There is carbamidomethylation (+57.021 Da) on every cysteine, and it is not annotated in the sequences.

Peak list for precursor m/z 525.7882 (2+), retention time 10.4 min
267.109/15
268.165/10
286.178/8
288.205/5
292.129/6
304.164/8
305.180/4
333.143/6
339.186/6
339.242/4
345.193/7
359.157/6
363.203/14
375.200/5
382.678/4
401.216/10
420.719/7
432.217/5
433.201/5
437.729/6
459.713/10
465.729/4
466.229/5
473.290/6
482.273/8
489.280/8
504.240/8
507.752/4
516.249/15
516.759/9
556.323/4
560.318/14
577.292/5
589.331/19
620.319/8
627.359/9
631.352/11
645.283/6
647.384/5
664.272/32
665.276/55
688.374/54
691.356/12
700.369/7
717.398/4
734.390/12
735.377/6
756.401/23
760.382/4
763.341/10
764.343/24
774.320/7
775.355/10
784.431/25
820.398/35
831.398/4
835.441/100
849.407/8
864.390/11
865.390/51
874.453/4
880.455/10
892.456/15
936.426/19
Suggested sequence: SKFGAASGVAR
Probability: 99%
Mods: none
Elemental formula: C45H75N15O14
Calculated monoisotopic mass: 1049.5618 Da
Mass error: +0.1 ppm
Backbone bonds with an ion: 6 of 10
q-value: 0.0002
Observed mass: 1049.562 Da
Order not fixed by the main ion series: S7-R11
Fragment annotation:
267.109/15 [?]
268.165/10 [?]
286.178/8 [?]
288.205/5 [?]
292.129/6 [?]
304.164/8 [?]
305.180/4 [?]
333.143/6 [?]
339.186/6 [?]
339.242/4 [?]
345.193/7 [b3-H2O]
359.157/6 [?]
363.203/14 [b3]
375.200/5 [?]
382.678/4 [?]
401.216/10 [?]
420.719/7 [?]
432.217/5 [?]
433.201/5 [?]
437.729/6 [?]
459.713/10 [?]
465.729/4 [?]
466.229/5 [?]
473.290/6 [?]
482.273/8 [y10^2+]
489.280/8 [y5]
504.240/8 [?]
507.752/4 [?]
516.249/15 [?]
516.759/9 [?]
556.323/4 [?]
560.318/14 [y6]
577.292/5 [?]
589.331/19 [?]
620.319/8 [?]
627.359/9 [?]
631.352/11 [y7]
645.283/6 [?]
647.384/5 [?]
664.272/32 [?]
665.276/55 [?]
688.374/54 [y8]
691.356/12 [?]
700.369/7 [?]
717.398/4 [?]
734.390/12 [?]
735.377/6 [?]
756.401/23 [?]
760.382/4 [?]
763.341/10 [?]
764.343/24 [?]
774.320/7 [?]
775.355/10 [?]
784.431/25 [?]
820.398/35 [?]
831.398/4 [?]
835.441/100 [y9]
849.407/8 [?]
864.390/11 [?]
865.390/51 [?]
874.453/4 [?]
880.455/10 [?]
892.456/15 [?]
936.426/19 [?]
Another precursor seems to contribute: LATVCEEAR/2 at m/z 524.76, with 286.178 is b3, 375.200 is y3, 504.240 is y4, 664.272 is y5, 763.341 is y6, 864.390 is y7

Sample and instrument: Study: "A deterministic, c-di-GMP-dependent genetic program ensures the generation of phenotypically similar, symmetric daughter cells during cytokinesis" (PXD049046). Organism: Myxococcus xanthus. Conditions of this sample: material: cells; treatment: biotin 100 µM and cephalexin 35 µg/ml; time: 4 h; medium: 1% CTT liquid medium; extract: streptavidin enrichment of biotinylated proteins, on-bead tryptic digest. Protease used: trypsin. Instrument: Orbitrap Exploris 480; fragmentation: HCD.